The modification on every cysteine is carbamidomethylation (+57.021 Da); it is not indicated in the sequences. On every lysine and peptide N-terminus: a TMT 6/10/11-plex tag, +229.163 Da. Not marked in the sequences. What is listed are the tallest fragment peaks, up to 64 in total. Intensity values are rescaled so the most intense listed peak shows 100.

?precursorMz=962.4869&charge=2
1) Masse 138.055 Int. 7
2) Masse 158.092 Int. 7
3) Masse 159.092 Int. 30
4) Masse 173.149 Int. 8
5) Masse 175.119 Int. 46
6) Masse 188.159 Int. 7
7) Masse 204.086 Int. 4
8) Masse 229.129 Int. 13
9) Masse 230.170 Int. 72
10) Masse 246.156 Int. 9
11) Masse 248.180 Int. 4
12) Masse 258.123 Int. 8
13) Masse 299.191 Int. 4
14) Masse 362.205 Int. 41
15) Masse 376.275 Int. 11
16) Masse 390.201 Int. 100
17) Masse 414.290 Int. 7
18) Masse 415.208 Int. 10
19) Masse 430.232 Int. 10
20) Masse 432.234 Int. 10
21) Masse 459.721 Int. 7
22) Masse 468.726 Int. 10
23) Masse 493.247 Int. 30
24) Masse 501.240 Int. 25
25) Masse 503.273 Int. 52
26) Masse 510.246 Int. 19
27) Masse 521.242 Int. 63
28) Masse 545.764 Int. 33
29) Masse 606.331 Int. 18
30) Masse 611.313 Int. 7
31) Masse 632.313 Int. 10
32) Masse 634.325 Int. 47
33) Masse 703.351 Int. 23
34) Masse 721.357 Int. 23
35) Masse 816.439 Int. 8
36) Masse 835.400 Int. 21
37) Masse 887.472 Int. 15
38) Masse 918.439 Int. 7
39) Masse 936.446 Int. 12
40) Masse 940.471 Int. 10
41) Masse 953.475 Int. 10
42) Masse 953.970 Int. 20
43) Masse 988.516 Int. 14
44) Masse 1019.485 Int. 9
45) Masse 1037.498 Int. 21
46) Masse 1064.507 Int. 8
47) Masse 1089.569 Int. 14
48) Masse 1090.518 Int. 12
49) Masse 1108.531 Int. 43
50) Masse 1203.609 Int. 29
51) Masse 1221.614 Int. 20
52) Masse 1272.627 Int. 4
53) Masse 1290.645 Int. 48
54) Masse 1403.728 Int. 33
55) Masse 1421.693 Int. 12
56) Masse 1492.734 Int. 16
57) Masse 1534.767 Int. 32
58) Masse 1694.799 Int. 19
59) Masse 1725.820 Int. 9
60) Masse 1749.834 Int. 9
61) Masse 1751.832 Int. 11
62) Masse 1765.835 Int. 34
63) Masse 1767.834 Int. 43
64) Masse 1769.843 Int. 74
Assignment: CMLSNTTAIAEAWAR
How sure: 0.99
Mods: only the fixed ones
Calculated monoisotopic mass: 1922.9545 Da
Mass error: +2.4 ppm
Intensity explained: 73%
Bond coverage: 14 of 14
Peptide ends: one end was not made by the enzyme
Order taken from the database: none
Peaks accounted for: {"158.092": "y1-NH3", "159.092": "Imm-W", "175.119": "y1", "229.129": "y2-NH3", "230.170": "tag ion", "246.156": "y2", "258.123": "int(AW)", "362.205": "a1", "390.201": "b1", "415.208": "y3-NH3", "432.234": "y3", "493.247": "a2", "503.273": "y4", "521.242": "b2", "606.331": "a3", "632.313": "y5", "634.325": "b3", "703.351": "y6", "721.357": "b4", "816.439": "y7", "835.400": "b5", "887.472": "y8", "918.439": "b6-H2O", "936.446": "b6", "953.475": "parent-H2O++", "953.970": "parent-NH3++", "988.516": "y9", "1019.485": "b7-H2O", "1037.498": "b7", "1089.569": "y10", "1090.518": "b8-H2O", "1108.531": "b8", "1203.609": "y11", "1221.614": "b9", "1272.627": "y12-H2O", "1290.645": "y12", "1403.728": "y13", "1421.693": "b11", "1492.734": "b12", "1534.767": "y14", "1749.834": "b14"}

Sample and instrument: Sample source (organism): Homo sapiens. Recorded for this sample: material: lung tissue; clinical group: never-smoker lung adenocarcinoma without EGFR or ALK alteration; extract: tryptic peptides, high-pH reversed-phase fraction, global proteome; fraction: 10. The sample was digested using trypsin. Which instrument and fragmentation? Q Exactive and HCD.